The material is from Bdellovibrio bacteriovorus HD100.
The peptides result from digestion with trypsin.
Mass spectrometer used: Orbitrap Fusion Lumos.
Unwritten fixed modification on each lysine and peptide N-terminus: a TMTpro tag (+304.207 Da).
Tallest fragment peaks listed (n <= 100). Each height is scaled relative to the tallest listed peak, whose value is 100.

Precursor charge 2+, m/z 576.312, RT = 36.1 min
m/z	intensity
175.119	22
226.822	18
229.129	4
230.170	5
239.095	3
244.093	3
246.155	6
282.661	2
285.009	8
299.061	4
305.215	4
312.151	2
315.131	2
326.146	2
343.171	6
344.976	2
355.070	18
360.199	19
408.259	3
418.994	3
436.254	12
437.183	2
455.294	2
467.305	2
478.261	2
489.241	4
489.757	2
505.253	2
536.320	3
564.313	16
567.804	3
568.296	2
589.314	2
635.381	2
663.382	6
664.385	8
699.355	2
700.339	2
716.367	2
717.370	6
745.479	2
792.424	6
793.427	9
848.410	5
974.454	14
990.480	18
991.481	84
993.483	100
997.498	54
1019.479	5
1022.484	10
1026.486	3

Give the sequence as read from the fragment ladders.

A precursor at m/z 576.312 with charge 2+ means a neutral mass of 1150.609 Da.

y ions read from the C-terminal end; the starting point is water plus a proton (19.018):
y1 175.119: +156.101 = R
y2 246.155: +71.036 = A
y3 360.199: +114.044 = N
y4 489.241: +129.042 = E
y6 716.367: +227.126 = a gap consistent with A + R, or L/I + N, or Q + V
What is left from the last y ion to MH+: 435.25 = M with the terminal +304.21

Starting from a proton (1.007), the b series reads from the N-terminus:
b1 436.254: +435.247 = M with the terminal +304.21
b2 564.313: +128.059 = Q
b3 663.382: +99.069 = V
b4 792.424: +129.042 = E
From the last b ion up to MH+ less water: 341.18 = a gap, not read here

We match the spectrum to MQVENAR, calculated mass 1150.609 Da.

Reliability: very high, 99%
Peaks accounted for:
y1: 175.119
y2-NH3: 229.129
y2: 246.155
cleaved tag: 305.215
internal-ENA: 315.131
y3-NH3: 343.171
y3: 360.199
a1: 408.259
b1: 436.254
y4: 489.241
a2: 536.320
b2: 564.313
a3: 635.381
b3: 663.382
y6: 716.367
b4: 792.424